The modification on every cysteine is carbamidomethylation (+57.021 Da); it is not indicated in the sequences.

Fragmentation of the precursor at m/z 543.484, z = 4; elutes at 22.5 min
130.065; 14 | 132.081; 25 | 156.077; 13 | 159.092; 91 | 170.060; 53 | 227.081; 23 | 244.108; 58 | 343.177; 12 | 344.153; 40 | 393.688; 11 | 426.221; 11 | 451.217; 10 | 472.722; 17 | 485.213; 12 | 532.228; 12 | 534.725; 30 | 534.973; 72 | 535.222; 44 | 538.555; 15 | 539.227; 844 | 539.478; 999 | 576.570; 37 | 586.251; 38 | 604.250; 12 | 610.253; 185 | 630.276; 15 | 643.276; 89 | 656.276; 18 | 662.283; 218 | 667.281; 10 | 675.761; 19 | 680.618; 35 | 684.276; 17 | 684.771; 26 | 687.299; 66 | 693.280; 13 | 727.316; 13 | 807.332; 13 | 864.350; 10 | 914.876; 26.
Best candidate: WGVTNCGHAEDASVTCNRH 99%
PTMs: only the fixed ones | Formula: C87H131N31O31S2 | Calculated mass: 2169.9069 Da | Share of listed intensity explained: 89% | Bond coverage: 13 of 18 | Measured neutral mass: 2169.907 Da | Order not fixed by the main ion series: G7-H8, A9-D11, A12-S13, N17-R18
Annotated peaks:
y1 156.08
y3 426.22
y4 586.25
y5 687.30
y5^2+ 344.15
y6^2+ 393.69
y8^2+ 472.72
y11^2+ 630.28
y13^2+ 727.32
y13^3+ 485.21
y14^2+ 807.33
y14^3+ 538.56
y15^2+ 864.35
y15^3+ 576.57
y16^2+ 914.88
y16^3+ 610.25
y17^3+ 643.28
y18^3+ 662.28
b2 244.11
b3 343.18
b13^2+ 693.28
b13-H2O^2+ 684.28
b13-NH3^2+ 684.77
prec-NH3^4+ 539.23
int. TCNR 532.23
Imm-W 159.09
prec-NH3^4+ isotope 539.48

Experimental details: Experimental condition: run type: standard. Peptide fragmentation: HCD. Source: synthetic peptides.